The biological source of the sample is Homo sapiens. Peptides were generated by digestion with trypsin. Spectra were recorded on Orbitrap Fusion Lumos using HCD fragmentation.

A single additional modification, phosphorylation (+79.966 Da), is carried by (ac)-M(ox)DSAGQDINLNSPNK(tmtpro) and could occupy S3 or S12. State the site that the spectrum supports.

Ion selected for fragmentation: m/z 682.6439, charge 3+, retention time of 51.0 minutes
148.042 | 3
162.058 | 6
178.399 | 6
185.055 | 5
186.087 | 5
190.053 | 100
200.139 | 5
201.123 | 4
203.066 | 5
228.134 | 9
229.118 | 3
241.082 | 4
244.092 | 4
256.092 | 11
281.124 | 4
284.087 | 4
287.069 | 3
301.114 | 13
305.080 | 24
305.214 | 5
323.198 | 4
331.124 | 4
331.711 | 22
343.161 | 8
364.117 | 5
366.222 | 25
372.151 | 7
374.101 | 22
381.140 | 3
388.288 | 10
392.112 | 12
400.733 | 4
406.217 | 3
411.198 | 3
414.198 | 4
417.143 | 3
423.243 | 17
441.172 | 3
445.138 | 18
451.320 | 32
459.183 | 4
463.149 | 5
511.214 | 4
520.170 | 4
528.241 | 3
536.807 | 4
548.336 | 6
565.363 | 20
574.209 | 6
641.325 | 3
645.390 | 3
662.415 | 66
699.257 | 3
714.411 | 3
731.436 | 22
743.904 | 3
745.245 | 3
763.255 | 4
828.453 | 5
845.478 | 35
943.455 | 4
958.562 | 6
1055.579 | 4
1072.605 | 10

What is seen for b3 at 392.112, b4 at 463.149 and y5 at 943.455 fits S12 and does not fit S3. S12 carries the modification: (ac)-M(ox)DSAGQDINLNS(ph)PNK(tmtpro).

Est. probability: 99%
Assignments: 451.320 = y1, 565.363 = y2, 662.415 = y3, 331.711 = y3++, 943.455 = y5, 190.053 = b1, 305.080 = b2, 392.112 = b3, 463.149 = b4, 520.170 = b5, 763.255 = b7, 548.336 = y2-NH3, 645.390 = y3-NH3, 323.198 = y3-NH3++, 731.436 = y4-H3PO4, 366.222 = y4-H3PO4++, 845.478 = y5-H3PO4, 423.243 = y5-H3PO4++, 958.562 = y6-H3PO4, 1072.605 = y7-H3PO4, 536.807 = y7-H3PO4++, 241.082 = b2-CH4SO, 287.069 = b2-H2O, 374.101 = b3-H2O, 445.138 = b4-H2O, 699.257 = b7-CH4SO, 745.245 = b7-H2O, 162.058 = a1, 364.117 = a3, 185.055 = DS-H2O internal, 186.087 = GQ internal, 200.139 = IN-CO internal, 201.123 = DI-CO internal, 203.066 = DS internal, 228.134 = IN internal, 229.118 = DI internal, 244.092 = QD internal, 301.114 = GQD internal, 331.124 = DSAG internal, 343.161 = DIN internal, 372.151 = AGQD internal, 414.198 = GQDI internal, 305.214 = tag ion